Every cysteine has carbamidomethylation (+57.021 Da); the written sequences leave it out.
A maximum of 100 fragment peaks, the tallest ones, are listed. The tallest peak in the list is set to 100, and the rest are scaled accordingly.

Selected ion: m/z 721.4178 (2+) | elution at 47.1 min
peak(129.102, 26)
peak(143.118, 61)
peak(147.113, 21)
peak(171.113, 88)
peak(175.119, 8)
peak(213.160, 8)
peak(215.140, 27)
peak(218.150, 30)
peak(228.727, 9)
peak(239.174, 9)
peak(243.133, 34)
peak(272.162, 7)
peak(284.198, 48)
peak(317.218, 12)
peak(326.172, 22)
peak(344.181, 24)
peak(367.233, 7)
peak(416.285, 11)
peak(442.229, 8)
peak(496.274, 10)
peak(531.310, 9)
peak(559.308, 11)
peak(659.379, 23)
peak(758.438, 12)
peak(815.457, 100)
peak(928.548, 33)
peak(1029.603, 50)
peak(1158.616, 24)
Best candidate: AVLETLGVQDVVAK
Confidence: 99%
Modifications: none | Bond coverage: 12 of 13 | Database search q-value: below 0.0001 | Protein: Small ribosomal subunit protein uS5 (rpsE, B8H4F1) | Location: 134-147 | Species: Caulobacter vibrioides
Explained peaks: 129.102 [y1-H2O]; 143.118 [a2]; 147.113 [y1]; 171.113 [b2]; 213.160 [VL internal]; 215.140 [TL internal]; 218.150 [y2]; 243.133 [LE internal]; 272.162 [TLG internal]; 284.198 [b3]; 317.218 [y3]; 326.172 [LET-H2O internal]; 344.181 [LET internal]; 416.285 [y4]; 442.229 [VQDV internal]; 496.274 [b5-H2O]; 531.310 [y5]; 659.379 [y6]; 758.438 [y7]; 815.457 [y8]; 928.548 [y9]; 1029.603 [y10]; 1158.616 [y11]

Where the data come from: Species sampled: Caulobacter vibrioides. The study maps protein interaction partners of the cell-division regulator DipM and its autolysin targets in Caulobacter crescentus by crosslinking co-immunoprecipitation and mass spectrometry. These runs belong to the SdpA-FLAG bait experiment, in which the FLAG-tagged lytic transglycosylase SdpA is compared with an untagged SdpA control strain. Experimental condition: strain: NA1000 derivative; material: cells; extract: anti-FLAG co-immunoprecipitation after formaldehyde crosslinking. The sample was digested using trypsin. The fragmentation method was HCD, and the measurements were made on Q Exactive Plus.